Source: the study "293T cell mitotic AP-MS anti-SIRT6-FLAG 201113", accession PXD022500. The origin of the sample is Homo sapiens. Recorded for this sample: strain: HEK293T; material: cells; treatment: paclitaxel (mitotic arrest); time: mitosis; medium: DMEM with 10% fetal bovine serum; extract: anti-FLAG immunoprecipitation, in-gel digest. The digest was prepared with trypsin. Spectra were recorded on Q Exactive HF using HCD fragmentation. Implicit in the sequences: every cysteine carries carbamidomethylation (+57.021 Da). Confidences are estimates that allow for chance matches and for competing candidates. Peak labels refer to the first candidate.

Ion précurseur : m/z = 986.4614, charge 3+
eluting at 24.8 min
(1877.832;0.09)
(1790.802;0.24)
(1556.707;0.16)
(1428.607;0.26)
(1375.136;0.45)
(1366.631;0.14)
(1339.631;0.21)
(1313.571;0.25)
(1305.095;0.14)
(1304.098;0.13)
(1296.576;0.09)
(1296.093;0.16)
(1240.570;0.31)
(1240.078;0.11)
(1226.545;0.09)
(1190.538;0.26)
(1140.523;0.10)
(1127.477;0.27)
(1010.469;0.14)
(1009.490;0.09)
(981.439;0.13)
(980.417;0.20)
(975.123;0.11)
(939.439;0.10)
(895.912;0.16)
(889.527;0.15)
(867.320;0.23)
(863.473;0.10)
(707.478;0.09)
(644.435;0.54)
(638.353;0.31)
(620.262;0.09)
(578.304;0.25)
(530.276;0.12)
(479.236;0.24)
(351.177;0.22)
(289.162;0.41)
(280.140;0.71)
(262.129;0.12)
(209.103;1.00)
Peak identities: y2 = 289.162 | y5 = 620.262 | y7 = 867.320 | y8 = 980.417 | y9 = 1127.477 | y10 = 1226.545 | y11 = 1313.571 | y12 = 1428.607 | y13 = 1556.707 | y15 = 1790.802 | y15(2+) = 895.912 | y16 = 1877.832 | y18(2+) = 1010.469 | y21(2+) = 1190.538 | y22(2+) = 1240.078 | y23(2+) = 1304.098 | y24(2+) = 1339.631 | y25(2+) = 1375.136 | b2 = 209.103 | b3 = 280.140 | b4 = 351.177 | b5 = 479.236 | b6 = 578.304 | b10 = 1009.490 | y25-17(2+) = 1366.631 | b3-18 = 262.129
Putative peptide: AHAAQVTCVAASPHKDSVFLSCSEDNR 0.99
Chemical formula: C122H193N39O43S2
Theoretical neutral mass: 2956.3556 Da
Mass error: +2.3 ppm
Matched intensity: 73%
Bonds covered: 18 of 26
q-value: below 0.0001
Species: Homo sapiens
Measured neutral mass: 2956.362 Da
Order not fixed by the main ion series: A1-H2, T7-V9, P13-H14, S21-C22, S23-D25, N26-R27